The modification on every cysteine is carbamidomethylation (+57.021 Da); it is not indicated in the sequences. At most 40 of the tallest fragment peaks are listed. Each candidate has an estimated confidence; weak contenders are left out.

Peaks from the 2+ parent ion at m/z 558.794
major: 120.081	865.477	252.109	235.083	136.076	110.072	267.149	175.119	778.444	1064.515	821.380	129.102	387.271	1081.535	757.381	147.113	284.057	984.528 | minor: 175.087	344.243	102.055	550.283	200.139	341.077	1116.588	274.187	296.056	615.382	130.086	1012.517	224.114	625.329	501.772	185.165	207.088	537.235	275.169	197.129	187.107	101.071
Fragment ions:
* 175.119 = y1
* 274.187 = y2
* 387.271 = y3
* 615.382 = y5
* 778.444 = y6
* 865.477 = y7
* 501.772 = y8^2
* 252.109 = b2
* 984.528 = y8-H2O
* 235.083 = b2-NH3
* 224.114 = a2
* 550.283 = precursor-NH3^2
* 110.072 = H immonium
* 136.076 = Y immonium
Suggested sequence: NHSYLDLVR, 0.99
Modified residues: none
Theoretical neutral mass: 1115.5724 Da
Matched intensity: 45%
Bonds covered: 7 of 8
Protein's organism: Danio rerio
Order not fixed by the main ion series: L5-D6

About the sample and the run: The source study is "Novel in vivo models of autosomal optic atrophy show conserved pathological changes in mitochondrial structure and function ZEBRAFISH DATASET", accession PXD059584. The sample is from Danio rerio. Recorded for this sample: material: larval heads. Enzyme used for proteolysis: trypsin. Mass spectrometer: Q Exactive. Where isotope peaks gave a fragment's charge, it was converted to its singly charged m/z.